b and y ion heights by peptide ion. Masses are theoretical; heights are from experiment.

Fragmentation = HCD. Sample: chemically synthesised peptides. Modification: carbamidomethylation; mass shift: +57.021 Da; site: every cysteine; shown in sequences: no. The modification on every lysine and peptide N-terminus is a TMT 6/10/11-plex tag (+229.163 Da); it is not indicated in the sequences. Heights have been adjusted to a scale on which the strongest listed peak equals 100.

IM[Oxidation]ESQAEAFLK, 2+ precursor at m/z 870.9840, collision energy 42
(343.25 74%) = b1
(376.28 100%) = y1
(489.36 48%) = y2
(490.29 7%) = b2
(619.33 6%) = b3
(636.43 33%) = y3
(706.36 3%) = b4
(707.47 27%) = y4
(834.42 5%) = b5
(836.51 11%) = y5
(905.46 2%) = b6
(907.55 12%) = y6
(1034.50 4%) = b7
(1035.60 5%) = y7
(1105.54 3%) = b8
(1122.64 6%) = y8
(1251.68 4%) = y9

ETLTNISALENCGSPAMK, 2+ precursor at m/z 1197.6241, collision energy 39
(359.21 33%) = b1
(376.28 53%) = y1
(460.26 44%) = b2
(507.32 29%) = y2
(573.34 40%) = b3
(578.35 6%) = y3
(674.39 36%) = b4
(675.41 100%) = y4
(762.44 15%) = y5
(788.44 68%) = b5
(819.46 17%) = y6
(901.52 35%) = b6
(979.49 14%) = y7
(988.55 28%) = b7
(1059.59 14%) = b8
(1093.53 17%) = y8
(1172.67 15%) = b9
(1222.58 11%) = y9
(1335.66 10%) = y10
(1406.70 4%) = y11
(1415.76 5%) = b11
(1493.73 12%) = y12
(1606.81 4%) = y13
(1720.86 4%) = y14

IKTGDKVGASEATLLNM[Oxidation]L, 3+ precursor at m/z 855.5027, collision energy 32
(132.10 1%) = y1
(279.14 38%) = y2
(343.25 6%) = b1
(393.18 26%) = y3
(487.31 14%) = b5^2+
(506.26 6%) = y4
(665.94 4%) = b6^2+
(700.51 4%) = b2
(715.47 15%) = b7^2+
(743.98 6%) = b8^2+
(779.50 16%) = b9^2+
(887.54 32%) = b11^2+
(923.06 36%) = b12^2+
(973.58 100%) = b13^2+
(1030.12 82%) = b14^2+
(1086.66 47%) = b15^2+
(1143.69 42%) = b16^2+

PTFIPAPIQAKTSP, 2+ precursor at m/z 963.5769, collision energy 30
(428.27 12%) = b2
(575.34 47%) = b3
(619.87 1%) = y10^2+
(661.41 9%) = y4
(676.41 1%) = y11^2+
(688.42 100%) = b4
(732.45 4%) = y5
(785.48 2%) = b5
(812.01 24%) = b11^2+
(856.51 12%) = b6
(860.50 5%) = y6
(862.53 25%) = b12^2+
(906.05 45%) = b13^2+
(973.59 1%) = y7
(1066.65 3%) = b8
(1070.64 14%) = y8
(1141.68 5%) = y9
(1194.71 3%) = b9
(1238.73 76%) = y10
(1265.75 3%) = b10
(1351.81 7%) = y11
(1498.88 3%) = y12

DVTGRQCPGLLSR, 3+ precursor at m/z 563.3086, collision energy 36
(175.12 68%) = y1
(262.15 11%) = y2
(321.70 18%) = y6^2+
(345.20 33%) = b1
(375.24 13%) = y3
(379.72 31%) = b5^2+
(401.72 3%) = y7^2+
(443.75 8%) = b6^2+
(444.27 24%) = b2
(488.32 7%) = y4
(523.77 22%) = b7^2+
(543.80 2%) = y9^2+
(572.31 7%) = y10^2+
(600.80 52%) = b9^2+
(602.33 20%) = b4
(622.83 10%) = y11^2+
(642.39 100%) = y6
(657.35 70%) = b10^2+
(672.36 55%) = y12^2+
(713.89 31%) = b11^2+
(757.40 28%) = b12^2+
(802.42 26%) = y7
(886.49 1%) = b6
(930.48 19%) = y8
(1200.60 1%) = b9
(1244.65 1%) = y11
(1313.68 3%) = b10

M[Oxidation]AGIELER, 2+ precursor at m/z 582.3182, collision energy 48
(175.12 100%) = y1
(304.16 7%) = y2
(377.21 4%) = b1
(417.25 28%) = y3
(448.24 3%) = b2
(505.26 7%) = b3
(546.29 4%) = y4
(618.35 3%) = b4
(659.37 4%) = y5
(716.39 11%) = y6
(747.39 3%) = b5
(787.43 31%) = y7

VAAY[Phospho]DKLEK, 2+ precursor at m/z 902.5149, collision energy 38
(329.24 78%) = b1
(376.28 100%) = y1
(400.28 52%) = b2
(471.31 26%) = b3
(488.33 43%) = y4^2+
(505.32 22%) = y2
(618.40 17%) = y3
(650.36 6%) = b7^2+
(702.88 8%) = y7^2+
(714.34 8%) = b4
(714.88 12%) = b8^2+
(738.40 25%) = y8^2+
(829.37 43%) = b5
(975.66 51%) = y4
(1090.69 8%) = y5
(1186.63 5%) = b6
(1299.71 6%) = b7
(1404.75 6%) = y7
(1428.75 7%) = b8
(1475.79 18%) = y8

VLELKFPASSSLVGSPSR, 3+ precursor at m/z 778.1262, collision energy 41
(175.12 41%) = y1
(329.24 95%) = b1
(359.20 28%) = y3
(442.32 48%) = b2
(446.24 12%) = y4
(503.26 28%) = y5
(521.36 100%) = b5^2+
(571.37 95%) = b3
(594.89 69%) = b6^2+
(602.33 21%) = y6
(678.94 25%) = b8^2+
(684.45 35%) = b4
(715.41 10%) = y7
(722.45 15%) = b9^2+
(765.97 20%) = b10^2+
(802.44 18%) = y8
(809.48 48%) = b11^2+
(824.96 13%) = y14^2+
(866.03 19%) = b12^2+
(881.51 19%) = y15^2+
(889.47 16%) = y9
(915.56 7%) = b13^2+
(944.07 7%) = b14^2+
(976.51 25%) = y10
(1002.57 21%) = y17^2+
(1047.54 20%) = y11
(1079.63 8%) = b17^2+
(1144.60 99%) = y12
(1291.66 33%) = y13

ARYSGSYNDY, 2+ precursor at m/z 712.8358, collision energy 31
(182.08 4%) = y1
(297.11 5%) = y2
(411.15 2%) = y3
(426.23 3%) = b6^2+
(507.76 5%) = b7^2+
(564.79 13%) = b8^2+
(622.30 100%) = b9^2+
(851.46 3%) = b6
(1014.52 6%) = b7
(1128.56 6%) = b8
(1243.59 5%) = b9

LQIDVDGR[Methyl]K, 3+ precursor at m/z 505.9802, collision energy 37
(302.21 100%) = y3^2+
(343.25 9%) = b1
(359.72 21%) = y4^2+
(376.28 9%) = y1
(409.26 40%) = y5^2+
(471.31 14%) = b2
(523.31 1%) = y7^2+
(584.40 4%) = b3
(587.34 3%) = y8^2+
(603.41 2%) = y3
(699.42 29%) = b4
(718.44 1%) = y4
(798.49 3%) = b5
(817.51 1%) = y5
(913.52 12%) = b6